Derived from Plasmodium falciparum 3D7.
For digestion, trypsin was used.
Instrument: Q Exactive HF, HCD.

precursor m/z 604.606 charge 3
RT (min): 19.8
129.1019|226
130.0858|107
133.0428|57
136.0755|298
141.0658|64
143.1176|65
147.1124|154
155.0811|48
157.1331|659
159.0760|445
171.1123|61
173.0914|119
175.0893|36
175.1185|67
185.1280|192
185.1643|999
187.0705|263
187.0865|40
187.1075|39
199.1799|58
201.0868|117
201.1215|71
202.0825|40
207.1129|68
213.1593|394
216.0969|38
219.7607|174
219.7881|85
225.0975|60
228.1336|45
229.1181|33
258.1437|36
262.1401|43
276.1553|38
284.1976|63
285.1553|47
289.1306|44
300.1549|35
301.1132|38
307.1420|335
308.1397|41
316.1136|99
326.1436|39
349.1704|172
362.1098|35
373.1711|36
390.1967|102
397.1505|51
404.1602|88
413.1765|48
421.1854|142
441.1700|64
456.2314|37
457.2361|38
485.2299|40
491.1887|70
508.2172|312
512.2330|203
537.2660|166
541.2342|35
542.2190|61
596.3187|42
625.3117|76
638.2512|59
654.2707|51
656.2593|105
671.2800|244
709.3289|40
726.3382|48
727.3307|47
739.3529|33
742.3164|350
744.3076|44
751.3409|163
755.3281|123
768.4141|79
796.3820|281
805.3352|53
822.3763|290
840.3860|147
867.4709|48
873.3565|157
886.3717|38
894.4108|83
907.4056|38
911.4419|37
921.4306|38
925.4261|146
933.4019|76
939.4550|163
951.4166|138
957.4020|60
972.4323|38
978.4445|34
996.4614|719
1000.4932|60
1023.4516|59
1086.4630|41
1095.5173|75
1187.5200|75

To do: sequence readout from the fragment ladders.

Since the precursor at m/z 604.606 has charge 3+, its neutral mass is 1810.796 Da.

y ladder as read from the C-terminus, with water plus a proton (19.018) as the base:
y1 147.1124: +128.0946 = K
y2 307.1420: +160.0296 = C(+57.02)
y3 421.1854: +114.0434 = N
y4 508.2172: +87.0318 = S
y5 671.2800: +163.0628 = Y
y6 742.3164: +71.0364 = A
y7 873.3565: +131.0401 = M
y8 972.4323: +99.0758 = V
y9 1086.4630: +114.0307 = N
y10 1187.5200: +101.0570 = T
Delta mass, final y ion to intact peptide (MH+): 624.28 = residues not identified by this step

The b ladder begins at 1.007 (a proton) and is read from the N-terminus:
b2 185.1280: +184.1207 = a gap that could be A + L/I
b3 300.1549: +115.0269 = D
b(n) 726.3382: +426.1833 = residues not identified by this step
b(n) 840.3860: +114.0478 = N
b(n) 939.4550: +99.0690 = V

From b 300.1549, y 1187.5200 and the neutral mass: 325.14 = residues not identified by this step

Reading, N- to C-terminus: [184.1207]D[325.14]TNVMAYSNC[+57.0215]K (unresolved stretches are given as masses).

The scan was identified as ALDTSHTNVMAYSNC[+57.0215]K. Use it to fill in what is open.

The gap of 184.1207 is AL, calculated 184.121.
The gap of 325.14 is TSH, calculated 325.139.
The whole peptide comes to 1810.798 Da, against 1810.796 measured.

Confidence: confident
Peak annotations:
147.1124  y1+
307.1420  y2+
421.1854  y3+
508.2172  y4+
671.2800  y5+
742.3164  y6+
873.3565  y7+
972.4323  y8+
1086.4630  y9+
1187.5200  y10+
185.1280  b2+
300.1549  b3+
726.3382  b7+
840.3860  b8+
939.4550  b9+
129.1019  y1-H2O+
130.0858  y1-NH3+
289.1306  y2-H2O+
404.1602  y3-NH3+
491.1887  y4-NH3+
654.2707  y11-NH3++
805.3352  y14-H2O++
822.3763  b8-H2O+
157.1331  a2+
326.1436  internal TSH
362.1098  internal SNC[+57.0215]
441.1700  internal DTSH
133.0428  immonium C(cam)
136.0755  immonium Y